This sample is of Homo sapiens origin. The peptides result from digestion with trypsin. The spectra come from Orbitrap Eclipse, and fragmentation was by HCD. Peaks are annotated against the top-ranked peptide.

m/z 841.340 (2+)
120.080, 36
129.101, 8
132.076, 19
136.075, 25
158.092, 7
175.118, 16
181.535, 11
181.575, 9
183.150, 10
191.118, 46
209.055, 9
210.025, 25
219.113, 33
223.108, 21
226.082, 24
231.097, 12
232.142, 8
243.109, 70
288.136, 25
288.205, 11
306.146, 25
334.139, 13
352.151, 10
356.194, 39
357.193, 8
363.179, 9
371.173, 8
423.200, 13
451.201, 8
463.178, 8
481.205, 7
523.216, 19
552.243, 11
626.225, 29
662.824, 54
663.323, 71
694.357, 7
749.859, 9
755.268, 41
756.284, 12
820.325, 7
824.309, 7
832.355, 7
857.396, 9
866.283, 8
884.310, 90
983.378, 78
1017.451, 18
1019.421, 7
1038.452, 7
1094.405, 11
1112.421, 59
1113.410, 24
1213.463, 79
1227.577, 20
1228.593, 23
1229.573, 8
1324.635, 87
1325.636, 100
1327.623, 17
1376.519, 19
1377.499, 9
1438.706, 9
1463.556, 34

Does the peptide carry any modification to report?
No, there is none to report.

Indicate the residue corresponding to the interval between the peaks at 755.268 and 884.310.
Spacing 129.042 -> glutamate (E), residue mass 129.043.

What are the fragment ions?
175.118 (y1), 232.142 (y2), 363.179 (y3), 523.216 (y5), 626.225 (y6), 755.268 (y7), 884.310 (y8), 983.378 (y9), 1112.421 (y10), 1213.463 (y11), 1376.519 (y12), 1463.556 (y13), 219.113 (b2), 306.146 (b3), 158.092 (y1-NH3), 866.283 (y8-H2O), 1094.405 (y10-H2O), 288.136 (b3-H2O), 451.201 (b4-H2O), 552.243 (b5-H2O), 1038.452 (b9-H2O), 191.118 (a2), 231.097 (internal TE), 334.139 (internal SYT-H2O), 352.151 (internal SYT), 120.080 (imm F), 136.075 (imm Y)

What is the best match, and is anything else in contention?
{"AFSYTEVEECGCMGR": 0.99}